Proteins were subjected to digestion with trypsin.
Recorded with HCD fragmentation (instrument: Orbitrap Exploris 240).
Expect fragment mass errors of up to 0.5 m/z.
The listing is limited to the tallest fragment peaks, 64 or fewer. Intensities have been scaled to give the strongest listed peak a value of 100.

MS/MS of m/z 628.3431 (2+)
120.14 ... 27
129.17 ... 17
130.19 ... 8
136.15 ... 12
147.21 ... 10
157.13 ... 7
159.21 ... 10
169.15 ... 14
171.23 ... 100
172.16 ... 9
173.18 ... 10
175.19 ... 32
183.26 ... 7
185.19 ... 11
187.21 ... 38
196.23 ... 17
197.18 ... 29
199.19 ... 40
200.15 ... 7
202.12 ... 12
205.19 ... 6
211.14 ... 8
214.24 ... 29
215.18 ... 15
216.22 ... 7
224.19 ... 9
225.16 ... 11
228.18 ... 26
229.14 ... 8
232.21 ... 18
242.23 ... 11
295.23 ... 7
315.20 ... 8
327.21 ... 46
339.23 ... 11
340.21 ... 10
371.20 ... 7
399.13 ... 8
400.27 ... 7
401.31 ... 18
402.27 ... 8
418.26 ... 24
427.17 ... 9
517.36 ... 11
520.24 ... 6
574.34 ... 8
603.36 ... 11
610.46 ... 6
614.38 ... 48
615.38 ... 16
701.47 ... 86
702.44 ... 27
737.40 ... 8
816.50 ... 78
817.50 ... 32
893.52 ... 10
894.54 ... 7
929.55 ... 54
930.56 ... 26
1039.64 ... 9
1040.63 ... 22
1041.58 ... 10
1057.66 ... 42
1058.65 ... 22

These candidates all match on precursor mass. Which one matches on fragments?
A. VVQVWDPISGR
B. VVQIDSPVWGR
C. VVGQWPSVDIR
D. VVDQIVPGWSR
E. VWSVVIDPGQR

B
Matched b and y ions: 6 for A, 11 for B, 4 for C, 4 for D and 1 for E.

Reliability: confident
Peak assignments:
y1-H2O: 157.13
imm. W: 159.21
a2: 171.23
y1: 175.19
b2: 199.19
y2-H2O: 214.24
y2: 232.21
b3: 327.21
y3-NH3: 401.31
y3: 418.26
y4: 517.36
y9-H2O++: 520.24
y5: 614.38
y5 M+1: 615.38
y6: 701.47
y6 M+1: 702.44
y7: 816.50
y7 M+1: 817.50
y8: 929.55
y8 M+1: 930.56
y9-H2O: 1039.64
y9: 1057.66
y9 M+1: 1058.65